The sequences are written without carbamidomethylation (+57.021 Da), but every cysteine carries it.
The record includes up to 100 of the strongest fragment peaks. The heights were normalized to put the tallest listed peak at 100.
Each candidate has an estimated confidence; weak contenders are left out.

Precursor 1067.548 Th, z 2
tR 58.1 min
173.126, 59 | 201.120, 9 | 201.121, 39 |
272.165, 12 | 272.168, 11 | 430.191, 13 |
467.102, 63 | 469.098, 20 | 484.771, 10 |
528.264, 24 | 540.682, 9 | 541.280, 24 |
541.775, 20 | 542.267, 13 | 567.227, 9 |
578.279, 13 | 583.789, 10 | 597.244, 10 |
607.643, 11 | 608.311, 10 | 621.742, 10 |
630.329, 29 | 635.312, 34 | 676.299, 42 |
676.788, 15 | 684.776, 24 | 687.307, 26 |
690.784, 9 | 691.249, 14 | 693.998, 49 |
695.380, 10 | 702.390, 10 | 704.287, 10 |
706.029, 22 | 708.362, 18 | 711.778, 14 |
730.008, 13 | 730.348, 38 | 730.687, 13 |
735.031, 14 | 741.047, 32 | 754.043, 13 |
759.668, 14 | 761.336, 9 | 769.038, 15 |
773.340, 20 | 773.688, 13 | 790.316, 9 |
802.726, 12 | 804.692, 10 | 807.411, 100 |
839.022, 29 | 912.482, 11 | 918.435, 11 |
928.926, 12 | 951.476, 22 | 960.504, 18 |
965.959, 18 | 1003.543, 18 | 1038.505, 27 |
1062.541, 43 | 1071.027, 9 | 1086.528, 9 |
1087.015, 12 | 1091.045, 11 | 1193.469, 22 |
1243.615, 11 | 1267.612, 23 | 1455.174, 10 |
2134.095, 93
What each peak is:
y2 272.168
y10++ 583.789
y6 807.411
y8 951.476
y9 1038.505
y11 1267.612
parent 2134.095
Plausible peptides:
- ILNDGGVVVTQSGSPFYQPR, probability 90%
Modified residues: none
Formula: C95H148N26O30
Calculated monoisotopic mass: 2133.0855 Da
Share of listed intensity explained: 20%
Bonds covered: 6 of 19
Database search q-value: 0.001
Protein: Polyamine aminopropyltransferase (speE, A0A1N5W844)
Location: 181-200
Protein's organism: Cuniculiplasma divulgatum
Neutral mass: 2133.081 Da
Stretches of unproven order: I1-V9, G13-S14, P15-Q18, P19-R20

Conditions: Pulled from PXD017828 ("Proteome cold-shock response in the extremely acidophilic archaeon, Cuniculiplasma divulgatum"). Organism(s): Cuniculiplasma divulgatum. The study asks how the acidophilic archaeon Cuniculiplasma divulgatum responds to a short cold shock. Triplicate exponential cultures grown at 37 °C were split; one half was placed at 0 °C for 3 h while the other half stayed at 37 °C, and intracellular proteomes were compared by label-free quantification. Sample conditions: strain: S5 (JCM 30642T); material: cells; medium: modified DSMZ medium 88. The protease used was trypsin.